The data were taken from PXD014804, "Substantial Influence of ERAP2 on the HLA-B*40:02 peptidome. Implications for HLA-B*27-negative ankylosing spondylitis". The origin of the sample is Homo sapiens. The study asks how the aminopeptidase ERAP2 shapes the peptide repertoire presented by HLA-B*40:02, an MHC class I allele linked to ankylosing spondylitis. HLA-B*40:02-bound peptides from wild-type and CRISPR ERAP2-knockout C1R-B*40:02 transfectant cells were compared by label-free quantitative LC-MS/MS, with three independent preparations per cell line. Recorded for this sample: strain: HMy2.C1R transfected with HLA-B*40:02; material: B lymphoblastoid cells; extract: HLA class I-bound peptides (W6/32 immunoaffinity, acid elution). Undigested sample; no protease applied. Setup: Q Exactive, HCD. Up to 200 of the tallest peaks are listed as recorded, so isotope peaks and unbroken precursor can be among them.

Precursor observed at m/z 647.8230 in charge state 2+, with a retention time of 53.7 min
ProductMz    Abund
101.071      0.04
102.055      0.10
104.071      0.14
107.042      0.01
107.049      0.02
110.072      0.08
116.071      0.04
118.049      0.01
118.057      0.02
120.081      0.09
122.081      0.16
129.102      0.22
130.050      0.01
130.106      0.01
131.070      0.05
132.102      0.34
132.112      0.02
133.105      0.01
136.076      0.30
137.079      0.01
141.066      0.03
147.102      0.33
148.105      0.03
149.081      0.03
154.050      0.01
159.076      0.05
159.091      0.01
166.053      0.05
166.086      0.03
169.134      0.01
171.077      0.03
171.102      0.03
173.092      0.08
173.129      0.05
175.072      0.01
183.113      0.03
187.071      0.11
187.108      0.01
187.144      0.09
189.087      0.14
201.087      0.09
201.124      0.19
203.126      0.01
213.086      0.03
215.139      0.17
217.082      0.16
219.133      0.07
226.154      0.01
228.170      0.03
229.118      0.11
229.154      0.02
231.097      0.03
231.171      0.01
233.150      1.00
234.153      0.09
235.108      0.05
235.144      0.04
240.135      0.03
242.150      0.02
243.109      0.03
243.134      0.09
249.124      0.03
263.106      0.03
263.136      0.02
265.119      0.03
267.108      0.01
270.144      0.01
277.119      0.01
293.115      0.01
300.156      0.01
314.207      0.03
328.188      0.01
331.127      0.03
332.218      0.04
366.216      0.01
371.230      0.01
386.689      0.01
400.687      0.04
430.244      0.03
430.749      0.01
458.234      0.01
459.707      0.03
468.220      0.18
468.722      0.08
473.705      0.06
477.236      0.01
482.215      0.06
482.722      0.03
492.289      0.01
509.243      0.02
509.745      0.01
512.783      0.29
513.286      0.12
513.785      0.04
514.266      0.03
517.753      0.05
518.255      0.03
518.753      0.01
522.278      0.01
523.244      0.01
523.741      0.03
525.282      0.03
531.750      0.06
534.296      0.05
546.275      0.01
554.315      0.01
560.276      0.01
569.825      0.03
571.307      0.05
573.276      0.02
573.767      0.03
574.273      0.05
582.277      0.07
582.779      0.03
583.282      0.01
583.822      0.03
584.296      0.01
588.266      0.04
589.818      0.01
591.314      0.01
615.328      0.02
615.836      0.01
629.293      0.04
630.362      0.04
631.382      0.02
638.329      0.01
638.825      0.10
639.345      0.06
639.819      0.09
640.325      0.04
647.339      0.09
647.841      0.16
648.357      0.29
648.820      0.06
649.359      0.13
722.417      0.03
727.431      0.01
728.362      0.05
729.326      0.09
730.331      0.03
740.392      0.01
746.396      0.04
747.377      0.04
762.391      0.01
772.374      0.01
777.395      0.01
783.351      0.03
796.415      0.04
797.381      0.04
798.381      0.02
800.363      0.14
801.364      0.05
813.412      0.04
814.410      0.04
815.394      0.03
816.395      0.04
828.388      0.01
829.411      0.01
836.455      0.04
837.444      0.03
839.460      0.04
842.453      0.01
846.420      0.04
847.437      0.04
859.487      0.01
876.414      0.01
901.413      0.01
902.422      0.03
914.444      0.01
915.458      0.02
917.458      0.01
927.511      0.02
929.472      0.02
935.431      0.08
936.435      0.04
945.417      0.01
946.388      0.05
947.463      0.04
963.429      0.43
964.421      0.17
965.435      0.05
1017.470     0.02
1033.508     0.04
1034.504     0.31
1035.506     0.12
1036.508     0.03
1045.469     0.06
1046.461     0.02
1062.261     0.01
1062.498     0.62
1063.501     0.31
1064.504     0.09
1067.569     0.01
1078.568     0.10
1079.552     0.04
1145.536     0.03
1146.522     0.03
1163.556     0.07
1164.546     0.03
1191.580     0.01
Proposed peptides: {"SENQNRAYVTL": "almost certain, 99%"}
Modifications: none; Calculated mass: 1293.6313 Da; Mass error: +0.1 ppm; Share of listed intensity explained: 49%; Bond coverage: 9 of 10; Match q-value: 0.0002; Species: Homo sapiens; Neutral mass: 1293.631 Da; Stretches of unproven order: S1-E2
Fragment matches: 233.150 y(2), 1062.498 b(9), 963.429 b(8), 132.102 y(1), 1034.504 a(9), 1063.501 b(9) M+1, 136.076 imm Y, 201.124 int. VT, 215.139 y(2)-H2O, 217.082 b(2), 800.363 b(7), 189.087 a(2), 1035.506 a(9) M+1, 102.055 imm E, 1078.568 y(9), 638.825 precursor-H2O++, 1064.504 b(9) M+2, 234.153 y(2) M+1, 729.326 b(6), 935.431 a(8), 582.277 b(10)++, 1163.556 b(10), 473.705 b(8)-NH3++, 482.215 b(8)++, 1045.469 b(9)-NH3, 531.750 b(9)++, 235.108 int. AY, 173.129 int. VT-CO, 801.364 b(7) M+1, 574.273 b(10)-NH3++ M+1, 101.071 imm Q, 400.687 b(7)++, 936.435 a(8) M+1, 836.455 y(7), 332.218 y(3), 582.779 b(10)++ M+1, 573.767 b(10)-NH3++, 183.113 int. VT-H2O, 730.331 b(6) M+1, 314.207 y(3)-H2O, 1146.522 b(10)-NH3, 722.417 y(6), 1145.536 b(10)-H2O, 1036.508 a(9) M+2, 331.127 b(3), 243.109 int. NQ, 573.276 b(10)-H2O++, 133.105 y(1) M+1, 772.374 a(7), 583.282 b(10)++ M+2, 137.079 imm Y M+1, 945.417 b(8)-H2O, 523.244 b(9)-NH3++